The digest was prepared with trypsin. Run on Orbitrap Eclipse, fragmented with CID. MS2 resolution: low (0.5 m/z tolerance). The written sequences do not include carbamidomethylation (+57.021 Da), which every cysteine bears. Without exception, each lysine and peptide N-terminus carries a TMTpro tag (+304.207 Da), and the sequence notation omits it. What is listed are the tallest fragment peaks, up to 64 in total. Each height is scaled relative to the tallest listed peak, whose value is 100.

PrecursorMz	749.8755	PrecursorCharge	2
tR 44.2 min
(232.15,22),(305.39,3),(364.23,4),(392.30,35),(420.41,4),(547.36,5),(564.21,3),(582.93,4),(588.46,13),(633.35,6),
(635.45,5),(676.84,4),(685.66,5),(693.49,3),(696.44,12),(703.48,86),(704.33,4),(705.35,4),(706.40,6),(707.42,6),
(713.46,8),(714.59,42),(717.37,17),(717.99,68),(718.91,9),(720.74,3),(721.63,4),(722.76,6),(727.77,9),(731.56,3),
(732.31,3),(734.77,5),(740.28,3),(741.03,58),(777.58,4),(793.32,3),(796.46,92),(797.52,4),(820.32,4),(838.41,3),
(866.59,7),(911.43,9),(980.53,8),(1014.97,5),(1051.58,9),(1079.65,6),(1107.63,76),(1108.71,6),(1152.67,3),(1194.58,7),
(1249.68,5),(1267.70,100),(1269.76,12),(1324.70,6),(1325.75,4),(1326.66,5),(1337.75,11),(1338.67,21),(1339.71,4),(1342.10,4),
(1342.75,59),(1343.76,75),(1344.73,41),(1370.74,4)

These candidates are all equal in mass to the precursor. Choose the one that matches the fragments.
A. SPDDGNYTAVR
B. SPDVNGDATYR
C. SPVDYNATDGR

C
For the b and y ions, the match counts are 5 for A, 5 for B and 14 for C.

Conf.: 0.99
Peak assignments: b9 1267.70, y7 796.46, b4 703.48, y10 1107.63, prec-H2O++ 741.03, b1 392.30, y2 232.15, b3 588.46, y8 911.43, b7 1051.58, b6 980.53, b5 866.59, b10 1324.70, y10 isotope 1108.71, y6 633.35, b9-H2O 1249.68, a1 364.23, y7 isotope 797.52, b10 isotope 1325.75, b4 isotope 704.33, b8 1152.67